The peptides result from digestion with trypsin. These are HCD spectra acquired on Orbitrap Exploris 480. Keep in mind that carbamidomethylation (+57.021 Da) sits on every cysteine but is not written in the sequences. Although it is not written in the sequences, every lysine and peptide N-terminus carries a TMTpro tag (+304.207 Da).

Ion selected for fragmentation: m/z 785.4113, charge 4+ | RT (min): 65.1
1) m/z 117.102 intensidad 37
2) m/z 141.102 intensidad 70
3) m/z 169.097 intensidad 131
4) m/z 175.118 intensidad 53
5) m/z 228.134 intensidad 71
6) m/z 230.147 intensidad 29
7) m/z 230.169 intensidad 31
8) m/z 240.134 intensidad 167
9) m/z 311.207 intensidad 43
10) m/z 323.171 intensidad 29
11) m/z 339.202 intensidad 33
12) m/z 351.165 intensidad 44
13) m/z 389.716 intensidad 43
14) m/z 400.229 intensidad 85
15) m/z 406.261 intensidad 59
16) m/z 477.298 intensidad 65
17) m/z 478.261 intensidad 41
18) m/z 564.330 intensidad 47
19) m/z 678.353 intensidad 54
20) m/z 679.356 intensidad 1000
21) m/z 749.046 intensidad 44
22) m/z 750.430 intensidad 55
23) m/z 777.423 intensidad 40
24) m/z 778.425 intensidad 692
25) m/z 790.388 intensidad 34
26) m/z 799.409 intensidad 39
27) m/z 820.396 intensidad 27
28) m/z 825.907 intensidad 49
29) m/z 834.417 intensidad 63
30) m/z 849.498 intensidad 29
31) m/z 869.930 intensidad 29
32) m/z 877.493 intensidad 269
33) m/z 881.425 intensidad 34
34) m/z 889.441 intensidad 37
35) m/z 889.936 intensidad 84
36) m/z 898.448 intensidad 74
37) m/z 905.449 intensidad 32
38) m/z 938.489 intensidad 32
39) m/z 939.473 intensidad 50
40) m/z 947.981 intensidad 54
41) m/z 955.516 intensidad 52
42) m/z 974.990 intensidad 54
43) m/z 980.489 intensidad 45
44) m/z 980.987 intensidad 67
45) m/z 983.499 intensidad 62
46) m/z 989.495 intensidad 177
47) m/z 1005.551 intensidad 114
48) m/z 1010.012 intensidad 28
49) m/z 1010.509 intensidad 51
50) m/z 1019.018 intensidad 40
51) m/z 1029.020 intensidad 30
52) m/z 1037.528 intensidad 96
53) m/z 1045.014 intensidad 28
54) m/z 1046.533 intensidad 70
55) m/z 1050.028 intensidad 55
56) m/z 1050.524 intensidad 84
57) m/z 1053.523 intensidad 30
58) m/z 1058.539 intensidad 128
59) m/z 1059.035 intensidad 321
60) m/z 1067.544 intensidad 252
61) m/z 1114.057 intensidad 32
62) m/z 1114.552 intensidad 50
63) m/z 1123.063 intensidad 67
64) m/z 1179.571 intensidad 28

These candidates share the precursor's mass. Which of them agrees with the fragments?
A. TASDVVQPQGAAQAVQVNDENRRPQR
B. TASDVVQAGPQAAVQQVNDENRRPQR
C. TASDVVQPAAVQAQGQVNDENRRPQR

The answer is TASDVVQPAAVQAQGQVNDENRRPQR, option C.

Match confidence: confident
Annotation:
141.10 int PA-CO
169.10 int PA
175.12 y1
228.13 int VQ
240.13 int PAA
339.20 int PAAV
400.23 y3
406.26 b1
477.30 b2
478.26 y7++
564.33 b3
679.36 b4
750.43 a5
778.43 b5
790.39 y13-NH3++
825.91 y14-NH3++
834.42 y14++
849.50 a6
877.49 b6
889.44 y15-H2O++
889.94 y15-NH3++
898.45 y15++
938.49 y7-NH3
939.47 y16-NH3++
947.98 y16++
955.52 y7
974.99 y17-NH3++
983.50 y17++
1005.55 b7
1010.01 y18-H2O++
1010.51 y18-NH3++
1019.02 y18++
1053.52 y8-NH3
1058.54 y19-H2O++
1059.04 y19-NH3++
1067.54 y19++
1123.06 y20-NH3++